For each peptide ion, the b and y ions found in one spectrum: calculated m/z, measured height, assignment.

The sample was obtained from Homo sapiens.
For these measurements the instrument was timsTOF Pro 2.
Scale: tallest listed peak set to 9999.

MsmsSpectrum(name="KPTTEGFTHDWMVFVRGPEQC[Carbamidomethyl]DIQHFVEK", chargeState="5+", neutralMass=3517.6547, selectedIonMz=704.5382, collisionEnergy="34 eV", ions=[(522.292, 5493, "y4+"), (557.762, 7743, "b10++"), (659.351, 4858, "y5+"), (716.322, 7675, "b12++"), (716.830, 9999, "y11++"), (787.410, 6196, "y6+"), (839.390, 7182, "b14++"), (862.430, 6972, "b8+"), (994.986, 7533, "y16++"), (1044.520, 7885, "y17++"), (1172.563, 704, "b20++")])

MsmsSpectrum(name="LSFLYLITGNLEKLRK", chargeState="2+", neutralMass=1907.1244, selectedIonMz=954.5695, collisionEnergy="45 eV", ions=[(544.393, 8944, "y4+"), (624.339, 6489, "b5+"), (737.423, 9999, "b6+"), (850.507, 6576, "b7+"), (900.562, 6840, "y7+"), (957.584, 6401, "y8+"), (1058.632, 2018, "y9+"), (1122.619, 5351, "b10+"), (1235.703, 8246, "b11+"), (1284.800, 7016, "y11+"), (1447.863, 4648, "y12+")])

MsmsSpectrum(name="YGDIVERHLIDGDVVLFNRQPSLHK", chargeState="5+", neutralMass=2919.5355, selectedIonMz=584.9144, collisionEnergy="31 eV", ions=[(284.172, 8422, "y2+"), (336.119, 6376, "b3+"), (563.809, 9052, "y9++"), (581.341, 7558, "y5+"), (598.825, 9999, "b10++"), (620.352, 5590, "y10++"), (684.849, 9765, "b12++"), (709.399, 5746, "y6+"), (742.362, 9135, "b13++"), (791.897, 8974, "b14++"), (970.474, 5117, "b8+"), (971.507, 4567, "b17++"), (979.543, 4882, "y8+"), (1126.612, 3386, "y9+"), (1196.642, 3464, "b10+")])

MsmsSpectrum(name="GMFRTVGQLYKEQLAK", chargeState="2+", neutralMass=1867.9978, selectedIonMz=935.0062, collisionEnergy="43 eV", ions=[(459.293, 7270, "y4+"), (492.239, 9657, "b4+"), (593.286, 6591, "b5+"), (692.355, 9999, "b6+"), (716.430, 6703, "y6+"), (877.435, 5341, "b8+"), (1153.582, 6249, "b10+"), (1377.774, 7157, "y12+")])

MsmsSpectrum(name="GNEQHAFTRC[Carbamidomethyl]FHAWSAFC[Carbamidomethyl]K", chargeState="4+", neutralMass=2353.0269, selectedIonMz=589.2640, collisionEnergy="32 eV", ions=[(307.143, 4145, "y2+"), (429.173, 1825, "b4+"), (454.212, 1368, "y3+"), (525.249, 3879, "y4+"), (601.262, 5781, "b10++"), (612.281, 9999, "y5+"), (637.269, 1406, "b6+"), (674.796, 6996, "b11++"), (735.332, 2585, "y11++"), (743.326, 2243, "b12++"), (778.844, 3650, "b13++"), (784.337, 1977, "b7+"), (785.856, 3916, "y12++"), (798.360, 2091, "y6+"), (869.397, 1103, "y7+"), (871.884, 3383, "b14++"), (894.909, 1216, "y14++"), (915.400, 2546, "b15++"), (950.918, 5551, "b16++"), (1006.456, 1178, "y8+")])

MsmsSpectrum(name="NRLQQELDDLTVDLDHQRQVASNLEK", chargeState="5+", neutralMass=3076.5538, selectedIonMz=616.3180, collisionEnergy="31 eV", ions=[(271.151, 5898, "b2+"), (320.680, 7358, "b5++"), (384.235, 4270, "b3+"), (503.282, 2529, "y4+"), (512.294, 9716, "b4+"), (586.823, 6630, "y10++"), (640.353, 5170, "b5+"), (655.352, 8481, "y11++"), (661.352, 6630, "y6+"), (663.836, 7978, "b11++"), (712.866, 6069, "y12++"), (713.370, 6181, "b12++"), (769.395, 6742, "b6+"), (769.408, 3820, "y13++"), (826.921, 6122, "y14++"), (827.426, 5898, "b14++"), (876.455, 9999, "y15++"), (882.479, 9379, "b7+"), (926.979, 5561, "y16++"), (953.469, 5170, "b16++"), (983.521, 7079, "y17++"), (1017.498, 3652, "b17++"), (1041.035, 3315, "y18++"), (1098.548, 6518, "y19++"), (1112.533, 2697, "b9+"), (1424.724, 2135, "y12+")])